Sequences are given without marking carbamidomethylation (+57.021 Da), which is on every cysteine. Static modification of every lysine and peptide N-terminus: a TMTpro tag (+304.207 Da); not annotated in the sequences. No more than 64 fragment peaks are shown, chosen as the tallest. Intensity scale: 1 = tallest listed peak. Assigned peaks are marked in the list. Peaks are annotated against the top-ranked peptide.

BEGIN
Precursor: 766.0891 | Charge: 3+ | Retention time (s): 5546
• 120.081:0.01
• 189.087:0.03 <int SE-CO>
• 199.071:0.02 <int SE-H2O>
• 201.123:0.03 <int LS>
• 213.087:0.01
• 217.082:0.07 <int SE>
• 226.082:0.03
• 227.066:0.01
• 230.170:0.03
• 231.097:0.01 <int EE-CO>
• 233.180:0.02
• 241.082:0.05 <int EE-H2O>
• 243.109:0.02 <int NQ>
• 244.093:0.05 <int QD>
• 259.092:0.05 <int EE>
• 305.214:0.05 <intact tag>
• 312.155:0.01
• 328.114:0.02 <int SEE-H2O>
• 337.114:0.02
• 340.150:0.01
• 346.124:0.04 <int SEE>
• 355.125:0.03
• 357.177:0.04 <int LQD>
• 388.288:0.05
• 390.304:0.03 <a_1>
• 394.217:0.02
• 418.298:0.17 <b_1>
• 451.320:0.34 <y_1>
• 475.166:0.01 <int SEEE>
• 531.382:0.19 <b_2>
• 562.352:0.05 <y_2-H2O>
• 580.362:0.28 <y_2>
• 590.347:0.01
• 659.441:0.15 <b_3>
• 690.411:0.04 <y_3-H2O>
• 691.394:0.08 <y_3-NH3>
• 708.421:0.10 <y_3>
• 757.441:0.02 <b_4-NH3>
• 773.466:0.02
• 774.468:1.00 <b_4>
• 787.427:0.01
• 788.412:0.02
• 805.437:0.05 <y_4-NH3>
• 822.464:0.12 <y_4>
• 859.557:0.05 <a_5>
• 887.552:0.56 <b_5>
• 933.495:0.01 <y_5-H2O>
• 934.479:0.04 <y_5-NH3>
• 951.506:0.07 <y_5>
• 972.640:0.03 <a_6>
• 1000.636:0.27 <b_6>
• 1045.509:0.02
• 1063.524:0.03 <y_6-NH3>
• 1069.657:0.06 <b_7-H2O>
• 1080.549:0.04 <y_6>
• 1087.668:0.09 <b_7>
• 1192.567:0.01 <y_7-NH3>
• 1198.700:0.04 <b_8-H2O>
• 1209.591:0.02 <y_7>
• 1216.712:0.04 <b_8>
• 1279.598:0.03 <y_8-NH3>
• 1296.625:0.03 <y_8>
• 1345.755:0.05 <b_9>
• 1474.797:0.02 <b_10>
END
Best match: LLQDLLSEEENQEK
Confidence: 99%
Mods: only the fixed ones
Elemental formula: C87[13C]14H168N20[15N]4O35
Theoretical neutral mass: 2295.2455 Da
Precursor error: -0.0 ppm
Matched intensity: 93%
Bond coverage: 13 of 13
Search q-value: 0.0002
Protein match: Serine/threonine-protein kinase BRSK2 (Brsk2, D3ZML2)
Protein's organism: Rattus norvegicus
Neutral mass: 2295.245 Da
Residues whose order the peaks leave open: none

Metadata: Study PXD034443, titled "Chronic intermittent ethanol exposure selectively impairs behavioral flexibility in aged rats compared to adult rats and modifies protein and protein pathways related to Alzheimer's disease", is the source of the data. Taxon: Rattus norvegicus. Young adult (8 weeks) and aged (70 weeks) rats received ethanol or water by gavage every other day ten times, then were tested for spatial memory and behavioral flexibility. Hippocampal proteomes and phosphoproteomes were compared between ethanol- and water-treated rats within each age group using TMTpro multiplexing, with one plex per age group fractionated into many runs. The sample: material: hippocampus; time: aged (70 weeks old at start); tmt mix: ethanol gavage and water gavage rats; fraction: 24. Protein cleavage by trypsin. Which instrument? Q Exactive HF.